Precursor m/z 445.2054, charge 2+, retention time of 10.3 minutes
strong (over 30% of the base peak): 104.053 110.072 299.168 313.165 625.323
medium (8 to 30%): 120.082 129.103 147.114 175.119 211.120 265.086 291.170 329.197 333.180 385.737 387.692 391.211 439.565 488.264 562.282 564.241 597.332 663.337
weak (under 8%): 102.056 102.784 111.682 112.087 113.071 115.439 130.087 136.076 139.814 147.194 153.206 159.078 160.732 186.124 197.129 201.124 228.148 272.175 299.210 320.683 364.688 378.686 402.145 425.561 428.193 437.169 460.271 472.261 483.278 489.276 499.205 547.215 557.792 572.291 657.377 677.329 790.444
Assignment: ARYPHMD, probability 0.95
Precursor error: +5.6 ppm
Explained intensity: 44%
Cleavages seen: 5 of 6
What each peak is:
265.086	y2
402.145	y3
499.205	y4
228.148	b2
391.211	b3
488.264	b4
625.323	b5
313.165	b5 2+
378.686	b6 2+
211.120	b2-NH3
460.271	a4
597.332	a5
104.053	immonium M
110.072	immonium H
112.087	immonium R-NH3
136.076	immonium Y

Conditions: organism=Desulfofundulus sp. TPOSR. The protease here was trypsin. How were the spectra acquired? On Orbitrap Exploris 480, using HCD.